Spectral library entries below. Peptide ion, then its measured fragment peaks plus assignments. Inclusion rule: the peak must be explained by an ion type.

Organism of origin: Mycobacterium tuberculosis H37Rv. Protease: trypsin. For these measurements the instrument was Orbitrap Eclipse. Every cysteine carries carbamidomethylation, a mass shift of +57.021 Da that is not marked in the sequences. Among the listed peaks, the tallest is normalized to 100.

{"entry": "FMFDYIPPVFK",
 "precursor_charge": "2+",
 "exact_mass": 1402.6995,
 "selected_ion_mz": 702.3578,
 "mz": [120.081,129.102,136.076,169.134,197.129,251.122,263.103,277.154,279.117,294.183,394.146,426.170,441.252,490.306,541.213,587.359,700.446,863.505,978.534,1125.599],
 "intensity": [19,4,12,4,5,42,5,3,12,14,4,10,5,10,3,100,10,5,11,9],
 "label": ["Imm-F","y1-H2O","Imm-Y","int(PV-CO)","int(PV)","a2","int(FD)","y2-NH3","b2","y2","int(MFD)","int(FDY)","int(PPVF)","y4","b4","y5","y6","y7","y8","y9"]}
Confidence in the match: high, 99%